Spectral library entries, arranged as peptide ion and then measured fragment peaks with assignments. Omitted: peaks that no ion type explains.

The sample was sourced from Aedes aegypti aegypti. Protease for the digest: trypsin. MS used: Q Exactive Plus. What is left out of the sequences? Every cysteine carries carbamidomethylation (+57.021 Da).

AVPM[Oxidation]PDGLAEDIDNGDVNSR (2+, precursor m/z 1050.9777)
  143.118; 7 "a2"
  153.102; 14 "b2-H2O"
  171.112; 3 "b2"
  175.119; 10 "y1"
  217.100; 7 "internal PM[Oxidation]-CO"
  245.095; 100 "internal PM[Oxidation]"
  376.193; 6 "y3"
  383.193; 3 "internal PDGL"
  457.174; 11 "internal PM[Oxidation]PD"
  475.262; 15 "y4"
  563.283; 6 "b6-CH4SO"
  627.285; 5 "b6"
  647.307; 6 "y6"
  761.356; 18 "y7"
  835.367; 3 "y16-NH3++"
  843.879; 32 "y16++"
  876.374; 12 "y8"
  933.924; 32 "y18-CH4SO++"
  956.924; 3 "y18-H2O++"
  957.412; 10 "y18-NH3++"
  965.923; 72 "y18++"
  989.459; 12 "y9"
  1104.486; 11 "y10"
  1233.527; 13 "y11"
  1304.571; 23 "y12"
  1417.657; 3 "y13"
  1474.672; 18 "y14"
  1669.733; 3 "y16-NH3"
  1686.755; 60 "y16"
Confidence in the match: 0.99

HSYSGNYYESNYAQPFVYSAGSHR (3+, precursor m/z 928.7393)
  101.071; 12 "Imm-Q"
  102.055; 4 "Imm-E"
  110.071; 11 "Imm-H"
  120.081; 4 "Imm-F"
  136.076; 63 "Imm-Y"
  175.118; 8 "y1"
  200.102; 3 "internal AQ"
  202.082; 4 "internal SN"
  217.133; 12 "internal PF-CO"
  225.097; 8 "b2"
  245.127; 15 "internal PF"
  278.114; 2 "internal NY"
  293.112; 6 "internal YE"
  344.196; 6 "internal PFV"
  365.145; 3 "internal SNY"
  405.162; 4 "b7++"
  456.233; 7 "y4"
  475.195; 2 "b4"
  486.697; 3 "b8++"
  527.268; 7 "y5"
  551.215; 7 "b9++"
  560.779; 18 "y10++"
  614.296; 18 "y6"
  615.804; 8 "y11-H2O++"
  616.296; 7 "y11-NH3++"
  646.256; 8 "b6"
  724.278; 5 "b12-H2O++"
  733.283; 14 "b12++"
  777.362; 33 "y7"
  781.324; 3 "a7"
  809.317; 23 "b7"
  876.432; 18 "y8"
  972.382; 14 "b8"
  1023.493; 9 "y9"
  1101.417; 16 "b9"
  1103.526; 4 "y10-NH3"
  1120.551; 100 "y10"
  1170.452; 5 "b10-H2O"
  1188.456; 5 "b10"
  1231.586; 5 "y11-NH3"
  1248.606; 12 "y11"
  1284.482; 4 "b11-H2O"
  1285.465; 4 "b11-NH3"
  1302.491; 17 "b11"
  1319.649; 12 "y12"
  1465.555; 5 "b12"
  1482.711; 4 "y13"
  1483.706; 4 "y13 13C"
  1519.557; 3 "b13-NH3"
  1536.597; 10 "b13"
  1664.667; 8 "b14"
  1665.658; 10 "b14 13C"
Confidence in the match: 0.99

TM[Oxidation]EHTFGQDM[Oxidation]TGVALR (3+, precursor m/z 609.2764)
  101.071; 13 "Imm-Q"
  102.055; 17 "Imm-E"
  110.072; 100 "Imm-H"
  120.081; 25 "Imm-F"
  129.102; 45 "internal GV-CO"
  157.097; 10 "internal GV"
  175.119; 27 "y1"
  186.087; 8 "internal GQ"
  239.113; 8 "internal HT"
  249.092; 11 "b2"
  267.108; 10 "internal EH"
  288.202; 10 "y2"
  299.686; 8 "y6-H2O++"
  359.239; 41 "y3"
  458.307; 20 "y4"
  494.740; 14 "y9-H2O++"
  515.194; 7 "b4"
  515.329; 81 "y5"
  532.207; 11 "b9++"
  598.369; 8 "y6-H2O"
  616.242; 14 "b5"
  616.377; 88 "y6"
  699.410; 14 "y7-CH4SO"
  745.293; 10 "b6-H2O"
  763.306; 8 "b6"
  814.445; 18 "y8-CH4SO"
  820.326; 11 "b7"
  878.432; 19 "y8"
  948.386; 12 "b8"
Confidence in the match: 0.99

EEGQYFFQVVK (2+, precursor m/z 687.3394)
  101.071; 20 "Imm-Q"
  102.055; 21 "a1"
  120.081; 29 "Imm-F"
  129.102; 19 "y1-H2O"
  130.086; 27 "y1-NH3"
  136.075; 18 "Imm-Y"
  147.113; 55 "y1"
  169.060; 14 "internal EG-H2O"
  186.087; 88 "internal GQ"
  187.071; 6 "internal EG"
  228.134; 7 "internal QV"
  231.097; 73 "a2"
  241.081; 79 "b2-H2O"
  246.181; 45 "y2"
  259.092; 31 "b2"
  276.134; 27 "internal FQ"
  283.143; 10 "internal YF-CO"
  295.144; 6 "internal FF"
  297.119; 28 "internal EGQ-H2O"
  298.102; 20 "b3-H2O"
  311.138; 16 "internal YF"
  315.129; 69 "internal EGQ"
  345.249; 35 "y3"
  349.149; 10 "internal GQY"
  375.204; 21 "internal FQV"
  423.202; 32 "internal FFQ"
  426.160; 44 "b4-H2O"
  444.170; 6 "b4"
  455.297; 9 "y4-H2O"
  456.280; 14 "y4-NH3"
  458.208; 6 "internal YFF"
  473.307; 32 "y4"
  522.269; 22 "internal FFQV"
  586.266; 18 "internal QYFF"
  589.220; 30 "b5-H2O"
  620.375; 81 "y5"
  736.290; 7 "b6-H2O"
  767.444; 97 "y6"
  930.505; 100 "y7"
  1041.536; 9 "y8-NH3"
  1058.561; 5 "y8"
  1098.552; 9 "y9-NH3"
  1115.587; 45 "y9"
Confidence in the match: 0.99